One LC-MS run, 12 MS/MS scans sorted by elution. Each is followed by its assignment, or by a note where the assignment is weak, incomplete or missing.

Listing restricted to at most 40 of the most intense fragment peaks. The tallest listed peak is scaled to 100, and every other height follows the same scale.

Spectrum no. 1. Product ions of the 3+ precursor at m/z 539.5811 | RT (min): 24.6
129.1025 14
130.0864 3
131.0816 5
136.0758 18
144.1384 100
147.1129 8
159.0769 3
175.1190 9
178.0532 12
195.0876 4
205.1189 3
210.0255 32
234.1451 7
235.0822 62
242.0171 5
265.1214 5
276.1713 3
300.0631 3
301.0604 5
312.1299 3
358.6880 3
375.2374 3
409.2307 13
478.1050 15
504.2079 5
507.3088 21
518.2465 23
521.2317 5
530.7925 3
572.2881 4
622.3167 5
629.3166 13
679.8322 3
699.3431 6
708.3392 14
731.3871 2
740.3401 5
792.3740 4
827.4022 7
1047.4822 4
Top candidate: HGDM(ox)GQGERDVIMR
Posterior probability: 30%
Alternative assignments: HGDMGQGERDVIM(ox)R (25%)
The doubt is over which residue is modified.
Interpreted peaks for the first candidate: 518.2465 is prec-CH4SO³⁺ | 708.3392 is y(13)-CH4SO²⁺ | 175.1190 is y(1) | 740.3401 is y(13)²⁺ | 195.0876 is b(2) | 572.2881 is y(10)-NH3²⁺

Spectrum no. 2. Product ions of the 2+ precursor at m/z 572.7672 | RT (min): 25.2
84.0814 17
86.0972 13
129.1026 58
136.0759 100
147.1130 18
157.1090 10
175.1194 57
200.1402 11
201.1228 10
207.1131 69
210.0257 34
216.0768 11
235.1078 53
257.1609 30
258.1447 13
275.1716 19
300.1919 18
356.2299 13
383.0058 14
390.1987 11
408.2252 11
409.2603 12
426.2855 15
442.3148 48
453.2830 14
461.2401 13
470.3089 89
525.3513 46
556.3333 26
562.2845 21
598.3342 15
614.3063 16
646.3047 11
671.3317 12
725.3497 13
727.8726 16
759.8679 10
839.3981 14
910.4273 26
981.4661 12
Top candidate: YAANYTADQK
Posterior probability: 99%
Alternative assignments: none
Interpreted peaks: 136.0759 is imm. Y | 207.1131 is a(2) | 129.1026 is y(1)-H2O | 235.1078 is b(2) | 257.1609 is y(2)-H2O | 910.4273 is y(8) | 562.2845 is y(5) | 275.1716 is y(2) | 147.1130 is y(1) | 84.0814 is imm. K-NH3 | 839.3981 is y(7) | 258.1447 is y(2)-NH3 | 461.2401 is y(4) | 725.3497 is y(6) | 981.4661 is y(9) | 390.1987 is y(3)

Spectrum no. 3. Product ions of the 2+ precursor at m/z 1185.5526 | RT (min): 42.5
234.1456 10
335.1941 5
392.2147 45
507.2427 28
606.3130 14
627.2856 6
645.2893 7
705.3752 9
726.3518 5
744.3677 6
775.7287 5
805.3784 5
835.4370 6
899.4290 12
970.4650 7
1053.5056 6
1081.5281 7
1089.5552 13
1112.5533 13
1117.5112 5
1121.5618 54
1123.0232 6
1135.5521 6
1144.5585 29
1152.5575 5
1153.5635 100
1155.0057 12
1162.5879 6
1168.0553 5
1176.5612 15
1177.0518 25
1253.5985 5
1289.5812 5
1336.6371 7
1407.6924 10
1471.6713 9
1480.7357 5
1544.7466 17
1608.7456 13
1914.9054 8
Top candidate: EALMTTVHAM(diox)TATQM(ox)VVDGTSK
Posterior probability: 20%
Alternative assignments: EALM(diox)TTVHAMTATQM(ox)VVDGTSK (20%)
The doubt is over which residue is modified.
Interpreted peaks for the first candidate: 1153.5635 is prec-CH4SO²⁺ | 392.2147 is y(4) | 507.2427 is y(5) | 1177.0518 is prec-NH3²⁺ | 1176.5612 is prec-H2O²⁺ | 606.3130 is y(6) | 234.1456 is y(2) | 705.3752 is y(7) | 1914.9054 is b(18)-CH4SO | 1081.5281 is y(10) | 645.2893 is b(12)²⁺ | 1135.5521 is y(11)-NH3 | 1117.5112 is b(10) | 1289.5812 is b(12) | 1152.5575 is y(11) | 335.1941 is y(3) | 1253.5985 is y(12)

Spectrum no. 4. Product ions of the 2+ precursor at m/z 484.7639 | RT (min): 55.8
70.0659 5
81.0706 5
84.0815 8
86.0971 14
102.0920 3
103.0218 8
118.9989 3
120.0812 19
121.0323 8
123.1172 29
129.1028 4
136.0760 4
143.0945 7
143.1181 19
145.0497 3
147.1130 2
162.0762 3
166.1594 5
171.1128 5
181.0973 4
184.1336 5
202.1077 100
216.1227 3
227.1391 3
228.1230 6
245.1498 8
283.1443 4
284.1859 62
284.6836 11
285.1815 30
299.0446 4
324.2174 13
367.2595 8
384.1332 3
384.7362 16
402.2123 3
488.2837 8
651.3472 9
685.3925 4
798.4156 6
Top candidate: GIFYARIQ(deam)
Posterior probability: 65%
Alternative assignments: none
Interpreted peaks: 120.0812 is imm. F | 143.1181 is a(2) | 86.0971 is imm. L/I | 651.3472 is y(5) | 488.2837 is y(4) | 798.4156 is y(6) | 171.1128 is b(2) | 136.0760 is imm. Y

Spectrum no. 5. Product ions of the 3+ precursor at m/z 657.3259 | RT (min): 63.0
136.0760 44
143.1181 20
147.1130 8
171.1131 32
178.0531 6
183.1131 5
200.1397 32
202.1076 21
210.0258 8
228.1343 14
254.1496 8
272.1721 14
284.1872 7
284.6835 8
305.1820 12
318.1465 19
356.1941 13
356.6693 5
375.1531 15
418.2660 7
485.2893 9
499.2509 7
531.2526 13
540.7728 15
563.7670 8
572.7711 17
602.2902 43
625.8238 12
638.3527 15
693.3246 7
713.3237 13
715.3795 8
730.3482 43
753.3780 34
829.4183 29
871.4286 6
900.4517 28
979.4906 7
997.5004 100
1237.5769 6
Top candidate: NIQYTISSYAVQARPSGD
Posterior probability: 99%
Alternative assignments: none
Interpreted peaks: 136.0760 is imm. Y | 730.3482 is y(7) | 602.2902 is y(6) | 200.1397 is a(2) | 171.1131 is int(AV) | 829.4183 is y(8) | 900.4517 is y(9) | 143.1181 is int(AV-CO) | 375.1531 is y(4) | 228.1343 is b(2) | 531.2526 is y(5) | 356.1941 is b(3) | 713.3237 is y(7)-NH3 | 715.3795 is b(6)-H2O | 1237.5769 is y(12) | 356.6693 is y(7)-H2O²⁺

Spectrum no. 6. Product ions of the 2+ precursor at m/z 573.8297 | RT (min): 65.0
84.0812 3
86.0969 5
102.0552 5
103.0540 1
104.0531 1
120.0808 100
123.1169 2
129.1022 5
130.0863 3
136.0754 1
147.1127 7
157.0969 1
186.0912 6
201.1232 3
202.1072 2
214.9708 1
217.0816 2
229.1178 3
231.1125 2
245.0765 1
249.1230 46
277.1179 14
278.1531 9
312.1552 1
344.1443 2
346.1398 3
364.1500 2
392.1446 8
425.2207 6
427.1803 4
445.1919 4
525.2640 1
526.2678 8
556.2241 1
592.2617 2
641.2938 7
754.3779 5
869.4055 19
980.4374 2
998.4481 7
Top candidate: unknown

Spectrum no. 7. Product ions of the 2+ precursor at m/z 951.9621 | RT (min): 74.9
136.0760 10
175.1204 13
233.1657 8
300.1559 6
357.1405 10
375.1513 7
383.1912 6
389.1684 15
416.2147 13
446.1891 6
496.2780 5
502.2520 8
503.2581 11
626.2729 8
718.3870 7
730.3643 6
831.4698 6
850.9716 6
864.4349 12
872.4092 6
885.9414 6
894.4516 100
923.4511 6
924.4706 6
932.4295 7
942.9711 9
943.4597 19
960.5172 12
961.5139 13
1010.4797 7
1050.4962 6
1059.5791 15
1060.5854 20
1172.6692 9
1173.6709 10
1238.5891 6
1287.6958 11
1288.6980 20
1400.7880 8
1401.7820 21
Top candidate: DPLGLLEDADQERFER
Posterior probability: 90%
Alternative assignments: none
Interpreted peaks: 894.4516 is y(15)²⁺ | 943.4597 is prec-NH3²⁺ | 175.1204 is y(1) | 864.4349 is y(6) | 1050.4962 is y(8) | 885.9414 is y(15)-NH3²⁺ | 383.1912 is b(4) | 924.4706 is b(9) | 496.2780 is b(5)

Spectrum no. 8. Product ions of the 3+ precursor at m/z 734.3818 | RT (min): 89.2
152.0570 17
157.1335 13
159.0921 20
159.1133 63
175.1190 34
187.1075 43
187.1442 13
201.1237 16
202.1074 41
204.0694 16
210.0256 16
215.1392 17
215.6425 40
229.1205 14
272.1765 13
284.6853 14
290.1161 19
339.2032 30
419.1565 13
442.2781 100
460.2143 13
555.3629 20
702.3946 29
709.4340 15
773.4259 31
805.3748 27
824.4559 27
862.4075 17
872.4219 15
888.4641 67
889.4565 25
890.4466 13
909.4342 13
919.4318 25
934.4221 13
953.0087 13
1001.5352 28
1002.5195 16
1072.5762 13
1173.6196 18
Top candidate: SVCEPLQTGITAIDAM(ox)IPIGR
Posterior probability: 99%
Alternative assignments: none
Interpreted peaks: 442.2781 is y(4) | 888.4641 is y(8) | 159.1133 is a(2) | 187.1075 is b(2) | 175.1190 is y(1) | 773.4259 is y(7) | 339.2032 is int(PLQ) | 702.3946 is y(6) | 1001.5352 is y(9) | 824.4559 is y(8)-CH4SO | 555.3629 is y(5) | 290.1161 is b(3) | 1173.6196 is y(11) | 215.1392 is int(IT) | 709.4340 is y(7)-CH4SO | 187.1442 is int(IT-CO) | 1072.5762 is y(10) | 419.1565 is b(4)

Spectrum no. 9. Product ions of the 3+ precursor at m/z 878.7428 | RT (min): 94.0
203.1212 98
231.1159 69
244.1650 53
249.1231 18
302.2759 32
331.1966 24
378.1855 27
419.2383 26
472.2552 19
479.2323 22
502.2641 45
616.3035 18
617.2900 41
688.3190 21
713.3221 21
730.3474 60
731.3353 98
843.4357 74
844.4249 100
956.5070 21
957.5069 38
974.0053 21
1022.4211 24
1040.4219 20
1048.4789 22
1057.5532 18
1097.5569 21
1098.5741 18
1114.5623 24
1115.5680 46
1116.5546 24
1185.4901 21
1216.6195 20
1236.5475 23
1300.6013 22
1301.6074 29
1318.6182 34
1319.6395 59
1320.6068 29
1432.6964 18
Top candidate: PGGFISQ(deam)LVSTYM(ox)TSSEDLDAEAAK
Posterior probability: 35%
Alternative assignments: none
Interpreted peaks: 1236.5475 is y(12) | 1048.4789 is y(10) | 688.3190 is b(7) | 472.2552 is b(5)

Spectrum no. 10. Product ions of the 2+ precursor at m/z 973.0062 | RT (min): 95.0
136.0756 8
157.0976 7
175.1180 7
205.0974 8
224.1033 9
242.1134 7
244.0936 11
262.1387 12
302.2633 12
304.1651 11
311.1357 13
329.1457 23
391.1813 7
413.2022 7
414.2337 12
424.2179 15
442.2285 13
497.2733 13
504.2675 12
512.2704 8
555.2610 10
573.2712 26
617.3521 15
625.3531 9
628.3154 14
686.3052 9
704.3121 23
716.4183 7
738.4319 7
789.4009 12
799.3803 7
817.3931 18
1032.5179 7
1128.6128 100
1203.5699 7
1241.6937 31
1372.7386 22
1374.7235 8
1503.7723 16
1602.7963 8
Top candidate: PSGSLMMLPSDIVLLEDK
Posterior probability: 99%
Alternative assignments: none
Interpreted peaks: 1128.6128 is y(10) | 1241.6937 is y(11) | 573.2712 is b(6) | 329.1457 is b(4) | 704.3121 is b(7) | 1372.7386 is y(12) | 817.3931 is b(8) | 1503.7723 is y(13) | 424.2179 is b(5)-H2O | 617.3521 is y(5) | 311.1357 is b(4)-H2O | 442.2285 is b(5) | 414.2337 is a(5) | 504.2675 is y(4) | 789.4009 is a(8) | 262.1387 is y(2) | 555.2610 is b(6)-H2O | 686.3052 is b(7)-H2O | 625.3531 is int(PSDIVL) | 224.1033 is b(3)-H2O | 512.2704 is int(PSDIV) | 413.2022 is int(LPSD) | 391.1813 is y(3) | 799.3803 is b(8)-H2O | 716.4183 is y(6) | 157.0976 is a(2) | 242.1134 is b(3)

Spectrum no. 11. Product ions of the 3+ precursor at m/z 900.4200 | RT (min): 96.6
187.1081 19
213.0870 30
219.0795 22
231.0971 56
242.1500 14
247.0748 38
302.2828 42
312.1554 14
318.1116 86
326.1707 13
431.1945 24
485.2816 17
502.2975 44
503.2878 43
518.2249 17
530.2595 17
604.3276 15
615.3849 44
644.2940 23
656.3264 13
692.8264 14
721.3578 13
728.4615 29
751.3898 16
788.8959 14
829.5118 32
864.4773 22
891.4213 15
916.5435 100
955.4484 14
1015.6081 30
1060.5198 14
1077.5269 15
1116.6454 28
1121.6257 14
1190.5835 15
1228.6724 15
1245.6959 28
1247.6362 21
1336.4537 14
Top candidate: DMALSC(cam)QEDGC(cam)SVETVSTLLNQLK isolated at M+1
Posterior probability: 99%
Alternative assignments: none
Interpreted peaks: 916.5435 is y(8) | 318.1116 is b(3) | 231.0971 is int(ET) | 502.2975 is y(4) | 615.3849 is y(5) | 247.0748 is b(2) | 829.5118 is y(7) | 213.0870 is int(ET-H2O) | 1015.6081 is y(9) | 728.4615 is y(6) | 1116.6454 is y(10) | 1245.6959 is y(11) | 431.1945 is b(4) | 219.0795 is a(2) | 187.1081 is int(SV) | 518.2249 is b(5) | 1228.6724 is y(11)-NH3 | 242.1500 is int(QL) | 1336.4537 is b(12)-H2O

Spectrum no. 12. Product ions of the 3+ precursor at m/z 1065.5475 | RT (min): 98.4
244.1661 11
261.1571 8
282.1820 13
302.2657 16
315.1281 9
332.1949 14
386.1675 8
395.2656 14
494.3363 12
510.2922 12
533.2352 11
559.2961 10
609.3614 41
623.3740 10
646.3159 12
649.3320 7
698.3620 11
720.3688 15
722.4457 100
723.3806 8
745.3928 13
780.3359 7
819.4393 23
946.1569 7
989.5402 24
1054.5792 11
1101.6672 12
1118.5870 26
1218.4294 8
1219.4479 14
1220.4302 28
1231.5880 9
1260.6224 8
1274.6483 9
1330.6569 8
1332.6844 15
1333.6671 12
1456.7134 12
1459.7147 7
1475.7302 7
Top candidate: ADQAFLVGQDKSPVGAYLDVEGIVAM(ox)AVANK isolated at M+2
Posterior probability: 98%
Alternative assignments: none
Interpreted peaks: 1118.5870 is y(11) | 989.5402 is y(10) | 819.4393 is y(8) | 1332.6844 is y(13) | 720.3688 is y(7) | 332.1949 is y(3) | 745.3928 is b(7) | 646.3159 is b(6) | 533.2352 is b(5) | 315.1281 is b(3) | 1260.6224 is b(12) | 386.1675 is b(4) | 261.1571 is y(2) | 723.3806 is y(14)²⁺ | 649.3320 is y(6)

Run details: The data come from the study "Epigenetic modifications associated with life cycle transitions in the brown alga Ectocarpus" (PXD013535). This one is from Ectocarpus siliculosus. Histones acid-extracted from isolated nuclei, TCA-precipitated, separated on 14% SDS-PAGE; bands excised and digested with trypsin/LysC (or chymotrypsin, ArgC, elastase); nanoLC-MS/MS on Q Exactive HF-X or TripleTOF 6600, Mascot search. Sample details: strain: Ec32; material: histones from isolated nuclei; extract: acid-extracted histones, SDS-PAGE gel band, protease digest. Proteins were subjected to digestion with trypsin. Mass spectrometer Q Exactive HF-X, fragmentation HCD.